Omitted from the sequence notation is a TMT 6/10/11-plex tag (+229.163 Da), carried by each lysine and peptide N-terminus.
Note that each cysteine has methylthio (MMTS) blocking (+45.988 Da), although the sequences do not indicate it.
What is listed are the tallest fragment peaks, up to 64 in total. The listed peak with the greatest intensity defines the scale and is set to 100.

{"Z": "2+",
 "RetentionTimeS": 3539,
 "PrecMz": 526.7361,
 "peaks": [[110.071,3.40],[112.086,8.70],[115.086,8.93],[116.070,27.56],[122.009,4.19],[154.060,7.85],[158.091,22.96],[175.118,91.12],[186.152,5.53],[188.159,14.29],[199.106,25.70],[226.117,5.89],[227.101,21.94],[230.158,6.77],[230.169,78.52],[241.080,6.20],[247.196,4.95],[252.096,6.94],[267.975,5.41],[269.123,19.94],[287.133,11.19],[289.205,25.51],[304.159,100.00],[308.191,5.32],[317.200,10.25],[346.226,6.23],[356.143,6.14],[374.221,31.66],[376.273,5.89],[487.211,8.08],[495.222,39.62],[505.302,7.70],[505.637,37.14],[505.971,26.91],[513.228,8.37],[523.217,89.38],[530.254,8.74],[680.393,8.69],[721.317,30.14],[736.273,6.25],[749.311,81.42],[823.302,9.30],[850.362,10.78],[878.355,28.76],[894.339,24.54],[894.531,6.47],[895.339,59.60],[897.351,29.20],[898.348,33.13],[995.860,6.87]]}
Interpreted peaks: 304.159 [y2]; 175.118 [y1]; 523.217 [b3]; 749.311 [b5]; 230.169 [whole tag]; 495.222 [a3]; 374.221 [b2]; 721.317 [a5]; 878.355 [b6]; 199.106 [internal-PE-CO]; 289.205 [a1]; 158.091 [y1-NH3]; 227.101 [internal-PE]; 287.133 [y2-NH3]; 850.362 [a6]; 317.200 [b1]; 530.254 [y4]; 112.086 [immonium R-NH3]; 513.228 [y4-NH3]; 736.273 [y6]; 346.226 [a2]; 356.143 [internal-PEE]
Call: SGCPEER - fairly high
Elemental formula: C38[13C]4H70N11[15N]O15S2; Calculated mass: 1051.4630 Da; Precursor mass error: -5.0 ppm; Share of listed intensity explained: 65%; Neutral mass: 1051.458 Da; Residues whose order the peaks leave open: P4-E5

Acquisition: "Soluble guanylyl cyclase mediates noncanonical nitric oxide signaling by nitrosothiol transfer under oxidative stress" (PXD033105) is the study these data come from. The study covers Mus musculus and Rattus norvegicus. Protease: trypsin. Acquired on Q Exactive HF.